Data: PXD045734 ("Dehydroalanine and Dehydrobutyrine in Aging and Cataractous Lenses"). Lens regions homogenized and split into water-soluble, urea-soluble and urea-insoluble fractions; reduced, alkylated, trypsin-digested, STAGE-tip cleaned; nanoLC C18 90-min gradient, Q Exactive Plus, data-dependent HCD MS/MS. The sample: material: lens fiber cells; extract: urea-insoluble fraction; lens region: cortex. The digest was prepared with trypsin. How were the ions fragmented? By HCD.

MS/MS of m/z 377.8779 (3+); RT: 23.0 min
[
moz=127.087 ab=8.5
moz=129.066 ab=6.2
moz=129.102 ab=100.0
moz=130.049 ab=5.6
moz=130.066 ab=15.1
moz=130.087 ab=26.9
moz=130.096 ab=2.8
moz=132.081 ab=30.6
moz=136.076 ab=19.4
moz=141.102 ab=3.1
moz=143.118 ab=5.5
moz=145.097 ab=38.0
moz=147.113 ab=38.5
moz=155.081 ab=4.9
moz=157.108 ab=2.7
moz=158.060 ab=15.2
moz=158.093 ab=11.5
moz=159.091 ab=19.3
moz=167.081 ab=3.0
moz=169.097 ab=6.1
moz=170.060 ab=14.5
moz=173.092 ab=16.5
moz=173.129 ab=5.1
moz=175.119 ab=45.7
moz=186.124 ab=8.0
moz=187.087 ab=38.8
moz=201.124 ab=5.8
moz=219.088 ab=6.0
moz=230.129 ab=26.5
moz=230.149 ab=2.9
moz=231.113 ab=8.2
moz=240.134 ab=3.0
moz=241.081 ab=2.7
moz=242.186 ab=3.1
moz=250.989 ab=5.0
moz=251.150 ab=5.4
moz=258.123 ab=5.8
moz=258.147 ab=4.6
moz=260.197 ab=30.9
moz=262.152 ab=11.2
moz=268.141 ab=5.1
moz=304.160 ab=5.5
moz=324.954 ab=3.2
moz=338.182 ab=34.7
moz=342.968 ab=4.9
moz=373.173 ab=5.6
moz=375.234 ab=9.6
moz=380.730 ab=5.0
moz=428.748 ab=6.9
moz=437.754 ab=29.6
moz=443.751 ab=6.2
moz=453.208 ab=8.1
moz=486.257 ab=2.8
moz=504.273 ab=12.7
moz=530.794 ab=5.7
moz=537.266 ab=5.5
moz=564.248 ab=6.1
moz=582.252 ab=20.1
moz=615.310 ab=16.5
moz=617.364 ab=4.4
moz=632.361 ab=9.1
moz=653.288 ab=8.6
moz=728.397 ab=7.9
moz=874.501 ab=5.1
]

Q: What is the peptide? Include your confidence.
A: AWGGKKEN(deam)LK
Conf.: 0.98

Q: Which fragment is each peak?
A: y1+ = 147.113; y2+ = 260.197; y4+ = 504.273; y5+ = 632.361; y6++ = 380.730; y8+ = 874.501; y8++ = 437.754; y9++ = 530.794; b2+ = 258.123; y1-H2O+ = 129.102; y1-NH3+ = 130.087; y2-H2O+ = 242.186; y4-H2O+ = 486.257; y8-H2O++ = 428.748; a2+ = 230.129; internal-KEN(deam) = 373.173; immonium W = 159.091

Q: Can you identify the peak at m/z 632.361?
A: The ion observed at m/z 632.361 is y5+. It represents the last 5 residues (KENLK), charge 1+.